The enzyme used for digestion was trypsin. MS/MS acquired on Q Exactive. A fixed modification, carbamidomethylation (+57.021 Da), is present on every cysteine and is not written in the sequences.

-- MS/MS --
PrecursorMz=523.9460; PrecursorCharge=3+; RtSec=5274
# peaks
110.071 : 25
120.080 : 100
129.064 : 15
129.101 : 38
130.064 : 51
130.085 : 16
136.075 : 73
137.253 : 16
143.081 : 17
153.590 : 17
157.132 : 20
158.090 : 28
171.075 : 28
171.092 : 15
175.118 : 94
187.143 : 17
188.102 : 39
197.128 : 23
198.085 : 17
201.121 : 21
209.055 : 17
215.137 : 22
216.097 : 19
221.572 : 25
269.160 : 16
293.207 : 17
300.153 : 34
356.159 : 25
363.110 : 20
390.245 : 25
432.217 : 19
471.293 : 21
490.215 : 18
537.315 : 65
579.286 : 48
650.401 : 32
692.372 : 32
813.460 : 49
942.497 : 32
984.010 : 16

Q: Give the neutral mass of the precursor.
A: 1568.816 Da, where the mass equals 3 times (m/z − 1.00728).

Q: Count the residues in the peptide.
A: The peptide is 13 residues long.

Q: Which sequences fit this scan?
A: {"NTIADLEYLFSKR": "99%"}

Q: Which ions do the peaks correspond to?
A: 120.080: imm. F; 136.075: imm. Y; 158.090: y1-NH3+; 175.118: y1+; 187.143: int TI-CO; 188.102: a2+; 197.128: int TI-H2O; 198.085: b2-H2O+; 215.137: int TI; 216.097: b2+; 269.160: y4++; 300.153: int IAD; 390.245: y3+; 537.315: y4+; 650.401: y5+; 813.460: y6+; 942.497: y7+

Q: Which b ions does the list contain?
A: b2.

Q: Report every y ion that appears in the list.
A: y1, y3, y4, y5, y6 and y7.